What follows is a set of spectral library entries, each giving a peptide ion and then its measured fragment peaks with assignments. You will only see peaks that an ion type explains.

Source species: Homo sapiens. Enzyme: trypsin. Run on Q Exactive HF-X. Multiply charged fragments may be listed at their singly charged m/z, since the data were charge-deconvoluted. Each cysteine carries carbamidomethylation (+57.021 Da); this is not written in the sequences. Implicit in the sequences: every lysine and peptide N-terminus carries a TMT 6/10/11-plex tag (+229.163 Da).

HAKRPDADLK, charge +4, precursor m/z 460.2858
230.171 : 33 [cleaved tag]
367.230 : 8 [b1]
376.277 : 31 [y1]
489.361 : 38 [y2]
604.388 : 9 [y3]
675.426 : 20 [y4]
795.525 : 7 [b3]
887.505 : 5 [y6]
934.600 : 40 [b4-NH3]
951.627 : 4 [b4]
1146.681 : 36 [b6-NH3]
1163.707 : 70 [b6]
1332.744 : 14 [b8-NH3]
1349.772 : 54 [b8]
1462.853 : 4 [b9]
1838.125 : 100 [p]
Match confidence: 99%

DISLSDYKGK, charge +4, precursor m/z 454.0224
136.076 : 45 [imm. Y]
203.067 : 6 [internal SD]
230.171 : 71 [cleaved tag]
345.198 : 63 [b1]
376.277 : 18 [y1]
430.287 : 23 [a2]
433.298 : 50 [y2]
458.282 : 50 [b2]
517.320 : 16 [a3]
527.304 : 58 [b3-H2O]
545.315 : 100 [b3]
630.404 : 9 [a4]
640.389 : 5 [b4-H2O]
658.399 : 14 [b4]
790.557 : 61 [y3]
860.459 : 7 [b6]
953.620 : 75 [y4]
1068.648 : 44 [y5]
1137.670 : 7 [y6-H2O]
1155.680 : 62 [y6]
1268.763 : 5 [y7]
Match confidence: 99%